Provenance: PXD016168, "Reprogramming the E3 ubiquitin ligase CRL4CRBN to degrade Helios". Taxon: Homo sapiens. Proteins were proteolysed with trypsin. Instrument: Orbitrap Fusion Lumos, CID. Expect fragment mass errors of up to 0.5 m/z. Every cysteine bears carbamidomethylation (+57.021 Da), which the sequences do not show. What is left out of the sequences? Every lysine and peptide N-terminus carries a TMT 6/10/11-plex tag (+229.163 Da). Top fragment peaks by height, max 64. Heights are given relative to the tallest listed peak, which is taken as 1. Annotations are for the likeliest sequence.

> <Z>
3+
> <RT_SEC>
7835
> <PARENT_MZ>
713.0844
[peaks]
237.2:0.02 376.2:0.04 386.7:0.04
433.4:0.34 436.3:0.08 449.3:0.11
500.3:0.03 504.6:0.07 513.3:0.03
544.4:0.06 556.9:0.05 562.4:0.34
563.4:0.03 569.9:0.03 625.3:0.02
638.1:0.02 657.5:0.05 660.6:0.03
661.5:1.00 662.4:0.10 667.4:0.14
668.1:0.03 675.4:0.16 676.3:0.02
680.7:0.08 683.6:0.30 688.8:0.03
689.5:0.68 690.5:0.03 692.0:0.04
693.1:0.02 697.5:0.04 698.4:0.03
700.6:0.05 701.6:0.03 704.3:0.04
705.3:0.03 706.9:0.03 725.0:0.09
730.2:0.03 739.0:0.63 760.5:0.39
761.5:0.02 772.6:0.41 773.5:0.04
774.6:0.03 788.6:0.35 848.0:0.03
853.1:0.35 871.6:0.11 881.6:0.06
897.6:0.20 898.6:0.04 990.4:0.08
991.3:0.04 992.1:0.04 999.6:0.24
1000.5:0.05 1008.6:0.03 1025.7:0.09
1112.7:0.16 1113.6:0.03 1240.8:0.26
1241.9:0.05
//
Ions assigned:
ion	m/z
y1 +K	376.2
y2 +G	433.4
y3 +E	562.4
y4 +V	661.5
y5 +V	760.5
y6 +H	897.6
y6++	449.3
y7 +Q	1025.7
y7++	513.3
y8++ +I	569.9
y10++ +VQ	683.6
y13++ +TLD	848.0
b4	657.5
b5 +D	772.6
b6 +V	871.6
b6++	436.3
b7 +Q	999.6
b7++	500.3
b8 +I	1112.7
b8++	556.9
b9 +Q	1240.8
b10++ +H	689.5
b11++ +V	739.0
b12++ +V	788.6
b13++ +E	853.1
b14++ +G	881.6
y7-NH3	1008.6
b10-H2O++	680.7
y3 isotope	563.4
y4 isotope	662.4
y5 isotope	761.5
b5 isotope	773.5
y6 isotope	898.6
b7 isotope	1000.5
b8 isotope	1113.6
b9 isotope	1241.9
Sequence: NVTLDVQIQHVVEGK
ID confidence: 0.99
Alternative assignments: none
Modifications: only the fixed ones; Precursor error: +0.2 ppm; Bonds covered: 12 of 14; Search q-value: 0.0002; Protein: Kinesin-like protein KIF20B (KIF20B, Q96Q89); Taxon: Homo sapiens; Order not fixed by the main ion series: N1-V2, T3-L4